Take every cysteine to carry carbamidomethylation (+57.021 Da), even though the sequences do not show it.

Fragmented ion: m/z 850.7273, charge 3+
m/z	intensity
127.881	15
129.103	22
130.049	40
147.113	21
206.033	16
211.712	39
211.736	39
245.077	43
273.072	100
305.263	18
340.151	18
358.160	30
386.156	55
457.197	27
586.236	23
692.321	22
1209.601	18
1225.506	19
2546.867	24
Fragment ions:
  147.113 y1
  692.321 y6
  273.072 b2
  386.156 b3
  457.197 b4
  586.236 b5
  129.103 y1-H2O
  130.049 a1
  245.077 a2
  358.160 a3
Sequence: (ac)-DDLAELAVDELVEM(ox)TGVSEEEAK
P(correct): 0.35
Other contenders: anything else, 0.65

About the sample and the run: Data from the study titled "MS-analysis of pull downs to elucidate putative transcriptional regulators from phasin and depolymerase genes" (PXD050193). Sample source (organism): Cupriavidus necator H16. Experimental condition: strain: Re2058/pCB113 (derived from H16); material: promoter pull-down eluate from crude protein extract; medium: mineral salts medium with canola oil and urea; treatment: promoter DNA pull-down. Enzyme: trypsin. The spectra were recorded on Q Exactive HF. Charge deconvolution was applied to those fragments whose charge was readable.